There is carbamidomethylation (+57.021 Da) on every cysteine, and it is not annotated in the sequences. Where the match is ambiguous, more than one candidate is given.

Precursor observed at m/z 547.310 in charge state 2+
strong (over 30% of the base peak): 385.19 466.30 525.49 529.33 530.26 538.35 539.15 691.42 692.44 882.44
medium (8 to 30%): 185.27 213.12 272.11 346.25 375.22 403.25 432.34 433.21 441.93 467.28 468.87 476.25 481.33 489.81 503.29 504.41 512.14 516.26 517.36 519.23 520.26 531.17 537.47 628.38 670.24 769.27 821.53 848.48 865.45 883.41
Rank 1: STTLPQPPPR 0.35; alternatively another sequence or form 0.65
Peak identities: 272.11 = b3-H2O or y2 | 346.25 = y6²⁺ | 375.22 = a4 | 385.19 = b4-H2O | 403.25 = b4 | 466.30 = y4 | 467.28 = y4 isotope | 538.35 = precursor-H2O²⁺ | 628.38 = b6 | 691.42 = y6 | 692.44 = y6 isotope

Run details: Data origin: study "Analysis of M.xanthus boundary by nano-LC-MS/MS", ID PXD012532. The specimen is from Myxococcus xanthus DK 1622. Colony cells at interaction zone scraped from CTT agar, sonicated in PBS, reduced/alkylated, filter desalted, trypsin in-solution digest, ZipTip C18; nano-LC C18 (Reprosil) 120 min gradient, LTQ Orbitrap Velos Pro, DDA top10 CID. Conditions of this sample: strain: DK1622; material: colony cells from interaction zone; medium: CTT agar (1.5%); pairing: wild type with wild type (non-boundary); genotype: wild type. Proteins were subjected to digestion with trypsin. Measured on LTQ Orbitrap Velos (CID). The fragment scans are low resolution (about ±0.5 m/z).